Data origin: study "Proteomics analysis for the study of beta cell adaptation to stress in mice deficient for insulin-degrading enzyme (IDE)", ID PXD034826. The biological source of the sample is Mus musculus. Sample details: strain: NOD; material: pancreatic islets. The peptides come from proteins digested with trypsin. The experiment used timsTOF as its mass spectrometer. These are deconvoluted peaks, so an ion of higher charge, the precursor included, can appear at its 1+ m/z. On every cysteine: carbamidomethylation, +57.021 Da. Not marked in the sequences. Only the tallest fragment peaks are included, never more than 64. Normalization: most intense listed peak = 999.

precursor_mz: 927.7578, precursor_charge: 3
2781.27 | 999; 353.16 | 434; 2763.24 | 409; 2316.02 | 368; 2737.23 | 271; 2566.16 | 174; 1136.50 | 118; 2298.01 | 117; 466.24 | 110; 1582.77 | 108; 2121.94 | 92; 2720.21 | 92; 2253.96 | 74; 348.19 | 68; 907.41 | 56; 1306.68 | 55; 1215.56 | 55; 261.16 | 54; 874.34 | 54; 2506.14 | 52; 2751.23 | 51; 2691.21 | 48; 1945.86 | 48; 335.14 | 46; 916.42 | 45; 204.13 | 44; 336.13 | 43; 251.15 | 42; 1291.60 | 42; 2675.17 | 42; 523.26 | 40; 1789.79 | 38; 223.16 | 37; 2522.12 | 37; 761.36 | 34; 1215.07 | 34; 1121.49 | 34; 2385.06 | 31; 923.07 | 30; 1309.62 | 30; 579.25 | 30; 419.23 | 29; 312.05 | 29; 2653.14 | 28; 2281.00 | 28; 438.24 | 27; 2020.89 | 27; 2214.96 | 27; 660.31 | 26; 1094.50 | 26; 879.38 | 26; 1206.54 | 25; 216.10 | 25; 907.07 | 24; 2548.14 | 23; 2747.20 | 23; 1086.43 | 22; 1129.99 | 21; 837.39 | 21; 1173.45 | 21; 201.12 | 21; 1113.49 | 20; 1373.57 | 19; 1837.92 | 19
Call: TNHIGHTGYLNTVTVSPDGSLCASGGK plus a calcium ion in place of two protons (+37.947 Da), site not determined
Assignment confidence: probable
Taxon: Mus musculus | Neutral mass: 2780.252 Da
Assignments: 201.12 internal TV, 204.13 y2, 216.10 b2, 223.16 internal HI-CO, 251.15 internal HI, 261.16 y3, 335.14 b3-H2O, 336.13 b3-NH3, 348.19 y4, 353.16 b3, 419.23 y5, 438.24 a4, 466.24 b4, 523.26 b5, 579.25 y6, 660.31 b6, 761.36 b7, 1086.43 y11, 1121.49 y22-NH3(2+), 1129.99 y22(2+), 1173.45 y12, 1206.54 y24-NH3(2+), 1215.07 y24(2+), 1215.56 y24(2+) iso1, 1291.60 b12-H2O, 1309.62 b12, 1373.57 y14, 1945.86 b18, 2020.89 y20, 2121.94 y21, 2298.01 y23-H2O, 2316.02 y23, 2548.14 y25-H2O, 2566.16 y25, 2781.27 precursor